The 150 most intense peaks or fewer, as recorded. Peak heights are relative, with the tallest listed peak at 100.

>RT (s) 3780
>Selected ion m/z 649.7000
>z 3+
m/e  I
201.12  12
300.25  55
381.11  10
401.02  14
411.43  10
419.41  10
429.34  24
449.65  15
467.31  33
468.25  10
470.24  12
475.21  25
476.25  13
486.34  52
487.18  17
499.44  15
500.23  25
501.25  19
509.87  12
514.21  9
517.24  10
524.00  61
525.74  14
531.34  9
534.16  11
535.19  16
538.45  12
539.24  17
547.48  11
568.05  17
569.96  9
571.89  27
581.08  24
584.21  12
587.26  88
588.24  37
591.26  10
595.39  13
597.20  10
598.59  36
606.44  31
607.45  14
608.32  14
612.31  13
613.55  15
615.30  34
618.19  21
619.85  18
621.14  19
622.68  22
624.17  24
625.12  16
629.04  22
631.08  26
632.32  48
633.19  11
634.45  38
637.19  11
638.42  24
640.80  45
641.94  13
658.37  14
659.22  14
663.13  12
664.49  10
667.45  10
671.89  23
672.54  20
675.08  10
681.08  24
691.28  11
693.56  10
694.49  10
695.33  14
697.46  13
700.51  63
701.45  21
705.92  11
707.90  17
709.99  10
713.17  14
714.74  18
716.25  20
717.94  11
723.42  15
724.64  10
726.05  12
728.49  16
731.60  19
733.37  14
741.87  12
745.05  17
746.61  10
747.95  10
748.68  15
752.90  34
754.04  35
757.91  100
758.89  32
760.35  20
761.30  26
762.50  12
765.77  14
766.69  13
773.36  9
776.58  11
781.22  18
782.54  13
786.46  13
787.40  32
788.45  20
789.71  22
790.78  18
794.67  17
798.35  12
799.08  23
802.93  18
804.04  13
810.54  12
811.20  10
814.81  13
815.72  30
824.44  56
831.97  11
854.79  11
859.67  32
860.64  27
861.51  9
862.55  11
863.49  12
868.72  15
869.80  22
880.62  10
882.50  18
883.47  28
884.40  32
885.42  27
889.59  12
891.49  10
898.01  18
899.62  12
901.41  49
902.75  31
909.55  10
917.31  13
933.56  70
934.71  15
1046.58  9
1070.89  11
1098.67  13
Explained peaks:
300.25  y2
429.34  y3
467.31  b9 2+
486.34  y4
487.18  y4 iso1
524.00  b10 2+
547.48  b5
581.08  b11 2+
587.26  y5
588.24  y5 iso1
634.45  b6
681.08  b13 2+
700.51  y6
701.45  y6 iso1
731.60  b14 2+
733.37  b7
757.91  y14 2+
787.40  y7
788.45  y7 iso1
824.44  y15 2+ or b16 2+
862.55  b8
898.01  b17 2+
901.41  y8
933.56  b9
934.71  b9 iso1
1046.58  b10
What it could be:
- AVEK[+6.0201]LSVEALNSLTGEFK[+6.0201]	secure, 99%
Formula: C74[13C]12H143N21O29 | Calculated monoisotopic mass: 1946.0763 Da | Precursor error: +1.0 ppm | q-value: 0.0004 | Protein: Creatine kinase M-type (Ckm, P07310) | Taxon: Mus musculus | Neutral mass: 1946.078 Da

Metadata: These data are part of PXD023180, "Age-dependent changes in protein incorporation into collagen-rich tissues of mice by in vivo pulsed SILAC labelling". The sample was sourced from Mus musculus. Recorded for this sample: treatment: pulsed SILAC heavy lysine diet. Proteolysis: trypsin. The spectra were recorded with CID fragmentation. Low-resolution MS/MS; allow 0.5 m/z on fragment masses.